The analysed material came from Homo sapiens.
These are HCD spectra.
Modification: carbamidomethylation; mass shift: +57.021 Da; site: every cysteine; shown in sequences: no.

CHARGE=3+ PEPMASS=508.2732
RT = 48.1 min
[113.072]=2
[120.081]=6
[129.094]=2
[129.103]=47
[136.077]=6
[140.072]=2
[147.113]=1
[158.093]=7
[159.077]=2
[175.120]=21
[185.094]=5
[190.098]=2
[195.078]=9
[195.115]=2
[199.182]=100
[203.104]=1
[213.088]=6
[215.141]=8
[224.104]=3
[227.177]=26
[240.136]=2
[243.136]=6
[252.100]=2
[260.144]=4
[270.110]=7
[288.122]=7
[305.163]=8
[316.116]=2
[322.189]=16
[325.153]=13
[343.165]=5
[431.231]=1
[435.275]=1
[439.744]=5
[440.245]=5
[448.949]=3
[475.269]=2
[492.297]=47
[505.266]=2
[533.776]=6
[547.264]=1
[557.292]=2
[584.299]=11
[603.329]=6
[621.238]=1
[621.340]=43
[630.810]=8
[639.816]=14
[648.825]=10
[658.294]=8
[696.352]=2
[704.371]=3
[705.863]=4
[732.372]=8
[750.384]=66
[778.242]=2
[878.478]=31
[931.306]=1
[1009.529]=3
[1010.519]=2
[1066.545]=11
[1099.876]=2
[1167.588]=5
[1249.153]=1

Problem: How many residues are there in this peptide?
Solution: Peptide length = 13 residues.

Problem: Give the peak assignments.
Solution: 120.081 [Imm-F], 158.093 [y1-NH3], 159.077 [int. TG], 175.120 [y1], 199.182 [a2], 215.141 [int. LE-CO], 227.177 [b2], 243.136 [int. LE], 260.144 [int. MK], 270.110 [int. ETG-H2O], 288.122 [int. ETG], 305.163 [y2-NH3], 316.116 [int. EEG], 322.189 [y2], 431.231 [y7-NH3²⁺], 435.275 [y3], 439.744 [y7²⁺], 440.245 [y7²⁺ iso1], 475.269 [y4-NH3], 492.297 [y4], 505.266 [y8²⁺], 533.776 [y9²⁺], 584.299 [y10²⁺], 603.329 [y5-H2O], 621.340 [y5], 639.816 [y11-H2O²⁺], 648.825 [y11²⁺], 696.352 [y12-H2O²⁺], 732.372 [y6-H2O], 750.384 [y6], 878.478 [y7], 1009.529 [y8], 1066.545 [y9], 1167.588 [y10]

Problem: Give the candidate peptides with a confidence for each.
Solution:
  LLETGMKEEGLFR - high

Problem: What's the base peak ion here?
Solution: The signal at m/z 199.182 corresponds to a2, namely the first 2 residues (LL), charge 1+, minus CO.

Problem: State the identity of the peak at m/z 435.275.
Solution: m/z 435.275 is due to y3, that is, the last 3 residues (LFR), charge 1+.

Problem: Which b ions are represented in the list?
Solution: b2.